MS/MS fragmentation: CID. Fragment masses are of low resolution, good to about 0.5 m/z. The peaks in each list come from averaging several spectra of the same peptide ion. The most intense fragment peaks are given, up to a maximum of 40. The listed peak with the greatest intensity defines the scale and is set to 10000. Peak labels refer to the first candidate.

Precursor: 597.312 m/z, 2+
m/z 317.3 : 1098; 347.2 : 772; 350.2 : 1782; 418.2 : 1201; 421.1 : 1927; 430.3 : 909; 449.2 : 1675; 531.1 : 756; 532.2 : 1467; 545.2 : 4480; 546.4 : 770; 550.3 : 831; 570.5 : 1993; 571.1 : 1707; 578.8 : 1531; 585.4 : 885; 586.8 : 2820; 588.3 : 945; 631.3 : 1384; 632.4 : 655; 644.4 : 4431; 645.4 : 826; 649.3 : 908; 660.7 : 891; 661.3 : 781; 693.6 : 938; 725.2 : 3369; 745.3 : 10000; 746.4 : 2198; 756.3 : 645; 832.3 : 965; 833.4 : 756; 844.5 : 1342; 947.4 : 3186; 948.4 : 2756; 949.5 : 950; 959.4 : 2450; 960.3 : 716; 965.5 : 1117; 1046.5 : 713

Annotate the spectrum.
[(317.3, "y3"), (430.3, "y4"), (545.2, "y5"), (644.4, "y6"), (745.3, "y7"), (844.5, "y8"), (959.4, "y9"), (1046.5, "y10"), (350.2, "b3"), (449.2, "b4"), (550.3, "b5"), (649.3, "b6"), (532.2, "b5-H2O"), (631.3, "b6-H2O"), (421.1, "a4"), (588.3, "prec-H2O^2"), (632.4, "b6-H2O iso1"), (645.4, "y6 iso1"), (960.3, "y9 iso1")]

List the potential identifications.
- FSDVTVDLAAR (very strong, 99%)

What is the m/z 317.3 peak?
Peak m/z 317.3 -> y3: the last 3 residues (AAR), charge 1+.